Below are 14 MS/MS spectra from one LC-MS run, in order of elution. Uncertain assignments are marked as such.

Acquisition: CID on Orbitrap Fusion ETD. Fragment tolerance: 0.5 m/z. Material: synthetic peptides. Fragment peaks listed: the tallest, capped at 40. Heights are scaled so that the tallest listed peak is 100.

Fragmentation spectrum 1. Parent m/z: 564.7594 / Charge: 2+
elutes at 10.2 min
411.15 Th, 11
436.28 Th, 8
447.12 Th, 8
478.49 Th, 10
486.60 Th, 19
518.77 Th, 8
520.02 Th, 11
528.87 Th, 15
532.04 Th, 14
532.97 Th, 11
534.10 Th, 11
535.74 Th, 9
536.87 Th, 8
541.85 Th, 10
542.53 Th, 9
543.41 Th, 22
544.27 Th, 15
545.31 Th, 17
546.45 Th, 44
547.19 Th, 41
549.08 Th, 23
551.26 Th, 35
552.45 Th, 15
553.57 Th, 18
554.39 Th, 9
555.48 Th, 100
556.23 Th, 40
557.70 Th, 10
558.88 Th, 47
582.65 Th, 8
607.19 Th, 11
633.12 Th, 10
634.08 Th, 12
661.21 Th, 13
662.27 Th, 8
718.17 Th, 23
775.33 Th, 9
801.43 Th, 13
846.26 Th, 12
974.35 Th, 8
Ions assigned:
y4	447.12
y11^2	535.74
parent-H2O^2	555.48
y6	633.12
y8	801.43
Peptide matches:
- GPDGPAGEQGSR at M+1 (prob. 60%)
- something unlisted (prob. 40%)

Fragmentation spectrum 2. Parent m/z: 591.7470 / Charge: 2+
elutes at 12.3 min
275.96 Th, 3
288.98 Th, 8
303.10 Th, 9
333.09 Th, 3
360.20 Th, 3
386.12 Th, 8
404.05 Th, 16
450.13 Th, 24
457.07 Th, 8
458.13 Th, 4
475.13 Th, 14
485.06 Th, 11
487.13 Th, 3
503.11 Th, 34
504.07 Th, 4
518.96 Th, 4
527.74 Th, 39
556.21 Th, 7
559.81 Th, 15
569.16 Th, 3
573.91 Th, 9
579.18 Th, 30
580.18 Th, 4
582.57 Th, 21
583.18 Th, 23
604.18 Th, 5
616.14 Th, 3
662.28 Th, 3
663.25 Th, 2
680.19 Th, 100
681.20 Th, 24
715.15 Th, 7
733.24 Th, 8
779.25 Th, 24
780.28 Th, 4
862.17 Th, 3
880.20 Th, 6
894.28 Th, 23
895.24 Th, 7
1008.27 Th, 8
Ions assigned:
b3	288.98
y2	303.10
b4-H2O	386.12
b4	404.05
y3	450.13
a5	475.13
b5-H2O	485.06
b5	503.11
b5 isotope	504.07
y8^2	527.74
y9^2	556.21
y4	579.18
y4 isotope	580.18
parent-H2O^2	582.57
b6	604.18
y5-H2O	662.28
y5	680.19
y5 isotope	681.20
b7-H2O	715.15
b7	733.24
y6	779.25
y6 isotope	780.28
b8-H2O	862.17
b8	880.20
y7	894.28
y7 isotope	895.24
b9	1008.27
Peptide matches:
- AGC(+57.02)DVTEM(+15.99)QR (prob. 99%)

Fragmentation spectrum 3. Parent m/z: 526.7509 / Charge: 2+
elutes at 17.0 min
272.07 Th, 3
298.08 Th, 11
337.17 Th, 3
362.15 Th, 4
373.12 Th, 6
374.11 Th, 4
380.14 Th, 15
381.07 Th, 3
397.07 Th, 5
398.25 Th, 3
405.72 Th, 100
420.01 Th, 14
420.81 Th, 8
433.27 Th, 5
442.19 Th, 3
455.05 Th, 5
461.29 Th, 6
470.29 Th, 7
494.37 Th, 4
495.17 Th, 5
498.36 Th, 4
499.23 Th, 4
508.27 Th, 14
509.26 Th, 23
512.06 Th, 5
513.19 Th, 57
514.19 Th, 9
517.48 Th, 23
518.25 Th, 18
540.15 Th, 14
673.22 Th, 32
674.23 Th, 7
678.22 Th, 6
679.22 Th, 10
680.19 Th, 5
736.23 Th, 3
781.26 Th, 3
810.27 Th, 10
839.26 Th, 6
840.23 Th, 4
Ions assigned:
y2	272.07
y6^2	337.17
b3-H2O	362.15
b3	380.14
b3 isotope	381.07
y7^2	405.72
y8^2	470.29
y5-H2O	495.17
y5	513.19
y5 isotope	514.19
parent-H2O^2	517.48
b4	540.15
y6	673.22
y6 isotope	674.23
b7	781.26
y7	810.27
Peptide matches:
- LEHC(+57.02)PGSPR (prob. 99%)

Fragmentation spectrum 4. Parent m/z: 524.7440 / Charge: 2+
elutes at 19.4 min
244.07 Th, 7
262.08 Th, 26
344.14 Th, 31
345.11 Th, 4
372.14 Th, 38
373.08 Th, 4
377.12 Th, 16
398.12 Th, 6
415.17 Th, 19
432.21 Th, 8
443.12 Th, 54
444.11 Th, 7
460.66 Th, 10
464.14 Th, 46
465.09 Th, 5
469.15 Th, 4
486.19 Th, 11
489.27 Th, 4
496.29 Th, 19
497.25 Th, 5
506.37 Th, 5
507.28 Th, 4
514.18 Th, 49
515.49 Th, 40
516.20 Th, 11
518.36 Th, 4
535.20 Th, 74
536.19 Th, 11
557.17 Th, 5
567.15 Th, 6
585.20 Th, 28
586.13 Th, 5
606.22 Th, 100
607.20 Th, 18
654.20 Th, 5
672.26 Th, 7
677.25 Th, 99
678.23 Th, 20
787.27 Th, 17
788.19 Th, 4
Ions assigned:
y2-H2O	244.07
y2	262.08
a4	344.14
b4	372.14
b4 isotope	373.08
y3	377.12
a5	415.17
y8^2	432.21
b5	443.12
b5 isotope	444.11
y9^2	460.66
y4	464.14
y4 isotope	465.09
a6	486.19
y10^2	489.27
b6	514.18
parent-H2O^2	515.49
y5	535.20
y5 isotope	536.19
a7	557.17
b7-H2O	567.15
b7	585.20
b7 isotope	586.13
y6	606.22
y6 isotope	607.20
b8-H2O	654.20
b8	672.26
y7	677.25
y7 isotope	678.23
b9	787.27
b9 isotope	788.19
Peptide matches:
- AGGWAAASDSR (prob. 99%)

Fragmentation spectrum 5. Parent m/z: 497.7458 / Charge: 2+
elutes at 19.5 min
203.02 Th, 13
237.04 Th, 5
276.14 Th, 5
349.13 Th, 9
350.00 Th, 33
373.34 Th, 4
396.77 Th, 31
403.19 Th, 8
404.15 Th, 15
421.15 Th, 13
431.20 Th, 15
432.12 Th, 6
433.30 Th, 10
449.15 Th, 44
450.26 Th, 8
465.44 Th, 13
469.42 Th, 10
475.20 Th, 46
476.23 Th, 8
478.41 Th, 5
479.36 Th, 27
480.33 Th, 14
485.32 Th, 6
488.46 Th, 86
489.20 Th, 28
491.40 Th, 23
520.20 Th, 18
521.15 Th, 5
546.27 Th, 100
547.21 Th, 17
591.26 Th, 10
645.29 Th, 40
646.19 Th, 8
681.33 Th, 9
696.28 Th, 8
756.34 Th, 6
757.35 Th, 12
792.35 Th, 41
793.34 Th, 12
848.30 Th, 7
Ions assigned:
b2	203.02
y2	276.14
b3	350.00
y7^2	396.77
y3	404.15
a4	421.15
b4-H2O	431.20
b4-H2O isotope	432.12
b4	449.15
b4 isotope	450.26
y4	475.20
y4 isotope	476.23
parent-H2O^2	488.46
b5	520.20
b5 isotope	521.15
y5	546.27
y5 isotope	547.21
b6	591.26
y6	645.29
y6 isotope	646.19
y7	792.35
y7 isotope	793.34
b8	848.30
Peptide matches:
- SDFVAAQEK (prob. 99%)

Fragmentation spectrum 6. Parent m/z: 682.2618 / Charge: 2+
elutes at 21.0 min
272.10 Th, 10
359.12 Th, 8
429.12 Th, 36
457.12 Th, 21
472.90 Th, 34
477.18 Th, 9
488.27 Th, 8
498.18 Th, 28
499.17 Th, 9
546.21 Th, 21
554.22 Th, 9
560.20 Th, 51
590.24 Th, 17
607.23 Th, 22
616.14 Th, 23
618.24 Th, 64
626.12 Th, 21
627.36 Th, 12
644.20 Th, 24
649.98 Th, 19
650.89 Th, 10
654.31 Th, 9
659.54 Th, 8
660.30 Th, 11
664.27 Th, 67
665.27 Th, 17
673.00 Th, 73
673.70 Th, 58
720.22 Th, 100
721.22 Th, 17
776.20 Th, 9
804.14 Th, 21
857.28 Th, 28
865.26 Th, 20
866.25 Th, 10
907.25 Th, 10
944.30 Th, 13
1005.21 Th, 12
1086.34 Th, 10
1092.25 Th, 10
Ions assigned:
y2	272.10
y3	359.12
y7^2	429.12
y8^2	472.90
y9^2	546.21
y5	560.20
a5	616.14
b5-H2O	626.12
b5	644.20
parent-H2O^2	673.00
y6	720.22
y6 isotope	721.22
a6	776.20
b6	804.14
y7	857.28
y8	944.30
b8	1005.21
b9	1092.25
Peptide matches:
- C(+39.99)EFSHC(+57.02)SNSPR (prob. 75%)
- something unlisted (prob. 25%)

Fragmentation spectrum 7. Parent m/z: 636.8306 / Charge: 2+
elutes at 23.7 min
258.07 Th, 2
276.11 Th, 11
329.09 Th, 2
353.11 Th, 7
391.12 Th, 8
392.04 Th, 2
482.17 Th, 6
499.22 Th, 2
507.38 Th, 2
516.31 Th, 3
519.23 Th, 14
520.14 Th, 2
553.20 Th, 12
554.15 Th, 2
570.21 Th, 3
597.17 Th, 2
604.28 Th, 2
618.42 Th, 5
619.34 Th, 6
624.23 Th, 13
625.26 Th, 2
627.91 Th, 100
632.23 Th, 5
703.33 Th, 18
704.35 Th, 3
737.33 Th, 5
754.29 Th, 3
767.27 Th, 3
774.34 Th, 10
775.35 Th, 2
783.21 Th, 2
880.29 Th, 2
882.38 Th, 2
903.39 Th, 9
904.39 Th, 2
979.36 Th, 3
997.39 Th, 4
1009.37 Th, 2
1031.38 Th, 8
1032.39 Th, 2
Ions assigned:
y2	276.11
b3-NH3	353.11
y3	391.12
y3 isotope	392.04
b4-NH3	482.17
b4	499.22
y9^2	516.31
y4	519.23
y4 isotope	520.14
b5-NH3	553.20
b5-NH3 isotope	554.15
b5	570.21
b6-NH3	624.23
b6-NH3 isotope	625.26
parent-H2O^2	627.91
y5	632.23
y6	703.33
y6 isotope	704.35
b7-NH3	737.33
b7	754.29
y7	774.34
y7 isotope	775.35
b8	882.38
y8	903.39
y8 isotope	904.39
b9-H2O	979.36
b9	997.39
y9	1031.38
y9 isotope	1032.39
Peptide matches:
- QLQEAALQDTR (prob. 99%)

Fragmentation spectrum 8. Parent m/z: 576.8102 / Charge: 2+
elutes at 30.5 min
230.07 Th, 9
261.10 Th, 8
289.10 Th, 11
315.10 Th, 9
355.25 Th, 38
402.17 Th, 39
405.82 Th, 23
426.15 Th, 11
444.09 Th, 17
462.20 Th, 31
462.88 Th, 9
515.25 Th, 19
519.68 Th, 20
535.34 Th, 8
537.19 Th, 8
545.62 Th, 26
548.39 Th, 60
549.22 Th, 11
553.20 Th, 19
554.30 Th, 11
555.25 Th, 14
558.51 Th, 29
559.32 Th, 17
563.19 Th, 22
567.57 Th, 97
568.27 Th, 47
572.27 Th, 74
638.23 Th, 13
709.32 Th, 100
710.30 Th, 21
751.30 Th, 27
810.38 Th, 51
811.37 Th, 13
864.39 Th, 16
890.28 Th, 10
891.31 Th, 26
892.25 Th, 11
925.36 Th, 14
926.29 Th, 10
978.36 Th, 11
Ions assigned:
b3	230.07
y2	289.10
a4	315.10
y6^2	355.25
y3	402.17
y7^2	405.82
b5-H2O	426.15
b5	444.09
y8^2	462.20
y4	515.25
y9^2	519.68
y10^2	548.39
a6	553.20
y5-NH3	555.25
b6-H2O	563.19
parent-H2O^2	567.57
y5	572.27
b7	638.23
y6	709.32
y6 isotope	710.30
b8	751.30
y7	810.38
y7 isotope	811.37
b9	864.39
b10	978.36
Peptide matches:
- GGDLTHGIINR (prob. 99%)

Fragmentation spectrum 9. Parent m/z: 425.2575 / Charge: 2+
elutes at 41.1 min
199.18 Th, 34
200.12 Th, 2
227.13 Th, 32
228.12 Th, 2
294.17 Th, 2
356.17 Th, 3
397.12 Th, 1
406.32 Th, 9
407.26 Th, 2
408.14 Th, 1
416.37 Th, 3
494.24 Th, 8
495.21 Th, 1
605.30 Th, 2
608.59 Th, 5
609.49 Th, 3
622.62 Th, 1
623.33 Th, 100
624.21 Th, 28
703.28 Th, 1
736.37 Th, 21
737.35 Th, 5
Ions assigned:
a2	199.18
b2	227.13
y2	294.17
b3	356.17
y3	407.26
parent-H2O^2	416.37
y4	494.24
y4 isotope	495.21
y5-H2O	605.30
y5	623.33
y5 isotope	624.21
b6	703.28
y6	736.37
y6 isotope	737.35
Peptide matches:
- ILESLFK (prob. 99%)

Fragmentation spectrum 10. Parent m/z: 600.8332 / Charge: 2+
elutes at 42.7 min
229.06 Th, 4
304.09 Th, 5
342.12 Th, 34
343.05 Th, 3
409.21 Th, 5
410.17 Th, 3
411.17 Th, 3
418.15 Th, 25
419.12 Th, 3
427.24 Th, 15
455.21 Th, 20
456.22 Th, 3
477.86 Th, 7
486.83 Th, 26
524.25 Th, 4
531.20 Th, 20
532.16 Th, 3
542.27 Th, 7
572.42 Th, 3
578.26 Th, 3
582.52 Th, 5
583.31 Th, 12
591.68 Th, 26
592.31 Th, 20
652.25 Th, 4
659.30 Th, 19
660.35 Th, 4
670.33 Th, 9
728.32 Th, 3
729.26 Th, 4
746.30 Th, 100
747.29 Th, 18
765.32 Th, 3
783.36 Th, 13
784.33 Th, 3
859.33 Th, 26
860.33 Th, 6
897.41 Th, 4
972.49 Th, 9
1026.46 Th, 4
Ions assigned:
b2	229.06
y2	304.09
b3	342.12
y3	418.15
y3 isotope	419.12
a4	427.24
b4	455.21
b4 isotope	456.22
y8^2	486.83
b5-H2O	524.25
y4	531.20
y4 isotope	532.16
b5	542.27
parent-H2O^2	591.68
b6-H2O	652.25
y5	659.30
y5 isotope	660.35
b6	670.33
y6-H2O	728.32
y6-NH3	729.26
y6	746.30
y6 isotope	747.29
b7-H2O	765.32
b7	783.36
b7 isotope	784.33
y7	859.33
y7 isotope	860.33
b8	897.41
y8	972.49
b9	1026.46
Peptide matches:
- LDLLSQLNER (prob. 99%)

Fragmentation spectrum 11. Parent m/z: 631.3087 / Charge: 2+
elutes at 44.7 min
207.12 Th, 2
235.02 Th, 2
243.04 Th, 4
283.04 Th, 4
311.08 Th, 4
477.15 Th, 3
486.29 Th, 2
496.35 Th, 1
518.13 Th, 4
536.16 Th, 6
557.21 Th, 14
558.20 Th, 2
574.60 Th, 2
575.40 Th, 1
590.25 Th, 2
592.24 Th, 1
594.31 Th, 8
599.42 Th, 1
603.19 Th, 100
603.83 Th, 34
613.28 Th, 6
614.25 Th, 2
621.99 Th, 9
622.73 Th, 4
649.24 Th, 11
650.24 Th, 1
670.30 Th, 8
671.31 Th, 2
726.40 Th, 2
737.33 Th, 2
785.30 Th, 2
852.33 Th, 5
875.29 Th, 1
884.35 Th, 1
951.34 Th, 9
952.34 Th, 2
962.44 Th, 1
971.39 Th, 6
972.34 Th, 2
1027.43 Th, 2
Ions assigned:
a2	283.04
b2	311.08
y4	477.15
y5	590.25
parent-H2O^2	621.99
b6	785.30
y7	852.33
y8	951.34
y8 isotope	952.34
Peptide matches:
- FYVDFLSQDK (prob. 90%)

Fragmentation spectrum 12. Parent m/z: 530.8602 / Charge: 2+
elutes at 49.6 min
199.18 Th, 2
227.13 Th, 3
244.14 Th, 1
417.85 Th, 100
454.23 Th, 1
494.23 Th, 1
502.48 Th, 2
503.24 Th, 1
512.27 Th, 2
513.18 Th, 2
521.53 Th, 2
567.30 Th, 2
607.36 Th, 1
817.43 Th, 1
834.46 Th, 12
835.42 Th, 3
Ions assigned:
b2	227.13
y2	244.14
y8^2	417.85
y4	454.23
b5	494.23
b6	607.36
y8	834.46
y8 isotope	835.42
Peptide matches:
- LLPGILPLPK (prob. 85%)
- something unlisted (prob. 15%)

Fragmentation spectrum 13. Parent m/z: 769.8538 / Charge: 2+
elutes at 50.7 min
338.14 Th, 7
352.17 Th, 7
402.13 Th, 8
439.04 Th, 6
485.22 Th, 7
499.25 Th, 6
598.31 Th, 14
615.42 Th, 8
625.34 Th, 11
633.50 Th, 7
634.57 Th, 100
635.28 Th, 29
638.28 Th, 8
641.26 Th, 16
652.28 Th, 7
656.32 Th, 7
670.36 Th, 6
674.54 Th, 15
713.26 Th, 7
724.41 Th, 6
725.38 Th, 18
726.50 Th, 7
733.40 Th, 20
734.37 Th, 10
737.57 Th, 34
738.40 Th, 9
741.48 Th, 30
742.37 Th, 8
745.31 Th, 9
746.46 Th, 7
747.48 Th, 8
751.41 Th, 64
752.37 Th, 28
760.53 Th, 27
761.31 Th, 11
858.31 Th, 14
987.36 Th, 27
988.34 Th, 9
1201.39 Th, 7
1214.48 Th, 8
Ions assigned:
y2	338.14
b3	439.04
y3	485.22
y4	598.31
y5	745.31
parent-H2O^2	760.53
y6	858.31
y7	987.36
y7 isotope	988.34
b9	1201.39
Peptide matches:
- C(+57.02)YN(+0.98)IELM(+15.99)LFYR (prob. 90%)

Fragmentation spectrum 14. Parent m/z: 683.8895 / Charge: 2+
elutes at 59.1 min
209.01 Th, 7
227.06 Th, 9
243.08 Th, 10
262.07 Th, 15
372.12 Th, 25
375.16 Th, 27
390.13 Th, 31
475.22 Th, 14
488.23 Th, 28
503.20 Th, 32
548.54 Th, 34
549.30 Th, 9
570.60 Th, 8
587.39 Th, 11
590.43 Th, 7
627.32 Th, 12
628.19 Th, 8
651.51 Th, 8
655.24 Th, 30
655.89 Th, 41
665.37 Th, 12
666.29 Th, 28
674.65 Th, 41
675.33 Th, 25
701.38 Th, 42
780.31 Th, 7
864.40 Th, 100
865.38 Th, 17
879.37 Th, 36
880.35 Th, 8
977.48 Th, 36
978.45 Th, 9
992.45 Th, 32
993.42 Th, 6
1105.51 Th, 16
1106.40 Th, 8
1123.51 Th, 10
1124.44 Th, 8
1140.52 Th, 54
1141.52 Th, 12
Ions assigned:
b2-H2O	209.01
b2	227.06
y2	262.07
b3-H2O	372.12
y3	375.16
b3	390.13
a4	475.22
y4	488.23
b4	503.20
y9^2	570.60
y5	587.39
b5	666.29
parent-H2O^2	674.65
y6	701.38
b6	780.31
y7	864.40
y7 isotope	865.38
b7	879.37
b7 isotope	880.35
y8	977.48
y8 isotope	978.45
b8	992.45
b8 isotope	993.42
b9	1105.51
b9 isotope	1106.40
y9-NH3	1123.51
y9-NH3 isotope	1124.44
y9	1140.52
y9 isotope	1141.52
Peptide matches:
- (+26.02)-ISYLYNVLLSR (prob. 80%)
- something unlisted (prob. 20%)